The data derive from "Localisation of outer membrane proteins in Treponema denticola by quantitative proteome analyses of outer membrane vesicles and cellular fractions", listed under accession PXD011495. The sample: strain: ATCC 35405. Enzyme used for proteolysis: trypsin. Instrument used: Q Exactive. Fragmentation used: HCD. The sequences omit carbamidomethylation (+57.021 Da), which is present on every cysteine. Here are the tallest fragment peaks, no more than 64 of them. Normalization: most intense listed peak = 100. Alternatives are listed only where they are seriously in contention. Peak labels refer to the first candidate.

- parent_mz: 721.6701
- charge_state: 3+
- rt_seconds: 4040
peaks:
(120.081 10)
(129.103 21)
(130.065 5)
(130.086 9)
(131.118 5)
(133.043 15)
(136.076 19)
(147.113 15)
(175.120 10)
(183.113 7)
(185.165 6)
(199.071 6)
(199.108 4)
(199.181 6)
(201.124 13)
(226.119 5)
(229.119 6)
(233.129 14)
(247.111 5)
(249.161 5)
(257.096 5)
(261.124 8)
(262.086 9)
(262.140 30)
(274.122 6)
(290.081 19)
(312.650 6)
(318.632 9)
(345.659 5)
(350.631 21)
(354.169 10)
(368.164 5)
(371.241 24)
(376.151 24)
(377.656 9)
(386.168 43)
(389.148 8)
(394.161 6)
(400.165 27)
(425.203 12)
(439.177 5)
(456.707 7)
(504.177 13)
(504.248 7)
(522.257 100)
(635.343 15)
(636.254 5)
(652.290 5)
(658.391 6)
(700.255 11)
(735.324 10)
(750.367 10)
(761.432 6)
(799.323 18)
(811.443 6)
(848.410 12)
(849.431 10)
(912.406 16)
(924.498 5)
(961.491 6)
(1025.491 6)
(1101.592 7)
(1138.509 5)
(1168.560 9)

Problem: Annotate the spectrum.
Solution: 147.11 y1 +K; 262.14 y2 +D; 425.20 y3 +Y; 522.26 y4 +P; 635.34 y5 +I; 750.37 y6 +D; 849.43 y7 +V; 1138.51 y9 +CE; 439.18 b4; 700.26 b6 +M[+15.9949]N; 350.63 b6 2+; 799.32 b7 +V; 400.17 b7 2+; 912.41 b8 +L; 456.71 b8 2+; 1025.49 b9 +L; 129.10 y1-H2O; 130.09 y1-NH3; 504.25 y4-H2O; 636.25 b6-CH4SO; 735.32 b7-CH4SO; 848.41 b8-CH4SO; 961.49 b9-CH4SO; 274.12 a3; 201.12 internal EV-CO; 229.12 internal EV; 233.13 internal PY-CO; 261.12 internal PY; 262.09 internal M[+15.9949]N; 290.08 internal CE; 376.15 internal PYD; 389.15 internal CEV; 504.18 internal CEVD; 652.29 internal PGHM[+15.9949]NV; 133.04 immonium C(cam); 136.08 immonium Y

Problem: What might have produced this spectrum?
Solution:
  M[+15.9949]PGHM[+15.9949]NVLLCEVDIPYDK [confident]

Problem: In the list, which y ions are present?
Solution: y1, y2, y3, y4, y5, y6, y7 and y9.

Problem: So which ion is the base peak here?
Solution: mz=522.257; ion=y4; description=the last 4 residues (PYDK), charge 1+